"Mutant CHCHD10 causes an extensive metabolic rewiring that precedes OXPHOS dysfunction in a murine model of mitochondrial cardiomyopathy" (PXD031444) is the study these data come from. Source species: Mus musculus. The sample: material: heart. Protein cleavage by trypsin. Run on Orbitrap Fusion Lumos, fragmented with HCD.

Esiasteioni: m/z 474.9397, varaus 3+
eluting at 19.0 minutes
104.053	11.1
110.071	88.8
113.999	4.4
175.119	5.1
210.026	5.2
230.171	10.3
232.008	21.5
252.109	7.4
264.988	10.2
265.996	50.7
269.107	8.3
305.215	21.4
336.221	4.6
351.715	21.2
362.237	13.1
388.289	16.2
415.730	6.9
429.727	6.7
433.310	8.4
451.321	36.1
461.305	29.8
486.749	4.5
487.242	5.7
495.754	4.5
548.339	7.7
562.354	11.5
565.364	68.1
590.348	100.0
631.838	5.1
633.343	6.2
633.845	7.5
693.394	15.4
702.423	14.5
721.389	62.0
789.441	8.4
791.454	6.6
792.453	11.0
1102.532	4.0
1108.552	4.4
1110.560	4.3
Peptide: (+304.21)-GVEMHNK(+304.21)
ID confidence: 99%
PTMs: a TMTpro tag on the N-terminus and a TMTpro tag on K7 | Explained intensity: 73% | Protein: Hexokinase-2 (Hk2, O08528) | Organism: Mus musculus
Peak assignments:
immonium M	104.053
immonium H	110.071
int(HN)	252.109
int(MH)	269.107
tag ion	305.215
y3^2+	351.715
b1	362.237
b5^2+	429.727
a2	433.310
y1	451.321
b2	461.305
b6^2+	486.749
y2-17	548.339
a3	562.354
y2	565.364
b3	590.348
a4	693.394
y3	702.423
b4	721.389